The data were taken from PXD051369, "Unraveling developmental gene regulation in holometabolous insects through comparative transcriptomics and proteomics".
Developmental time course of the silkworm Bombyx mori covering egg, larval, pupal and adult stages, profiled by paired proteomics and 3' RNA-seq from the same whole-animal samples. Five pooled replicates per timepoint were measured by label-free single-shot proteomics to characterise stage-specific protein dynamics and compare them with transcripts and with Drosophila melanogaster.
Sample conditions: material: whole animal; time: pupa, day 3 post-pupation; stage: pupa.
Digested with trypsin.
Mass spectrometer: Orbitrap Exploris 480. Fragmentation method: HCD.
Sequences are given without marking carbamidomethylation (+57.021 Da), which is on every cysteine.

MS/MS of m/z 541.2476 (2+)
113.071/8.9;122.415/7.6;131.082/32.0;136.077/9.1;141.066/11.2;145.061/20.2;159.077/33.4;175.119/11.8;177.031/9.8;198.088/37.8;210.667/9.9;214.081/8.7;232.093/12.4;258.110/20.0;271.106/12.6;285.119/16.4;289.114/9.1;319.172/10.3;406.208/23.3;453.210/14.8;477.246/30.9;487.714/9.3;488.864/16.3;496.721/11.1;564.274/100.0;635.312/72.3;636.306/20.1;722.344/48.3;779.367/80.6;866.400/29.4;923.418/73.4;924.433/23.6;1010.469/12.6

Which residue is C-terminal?
Arginine, R.

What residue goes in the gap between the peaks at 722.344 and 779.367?
The spacing comes out at 57.023. That corresponds to glycine (G), residue mass 57.021.

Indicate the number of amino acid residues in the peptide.
13 residues.

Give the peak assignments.
a2 (131.082), b2-H2O (141.066), int SG (145.061), b2 (159.077), y1 (175.119), b3-H2O (198.088), int SGS-H2O (214.081), int SGS (232.093), b4-H2O (285.119), int SGSG (289.114), y3 (319.172), y4 (406.208), y11-H2O++ (453.210), y5 (477.246), y12-H2O++ (496.721), y6 (564.274), y7 (635.312), y8 (722.344), y9 (779.367), y10 (866.400), y11 (923.418)

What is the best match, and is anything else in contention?
ASGSGSASASGSR - secure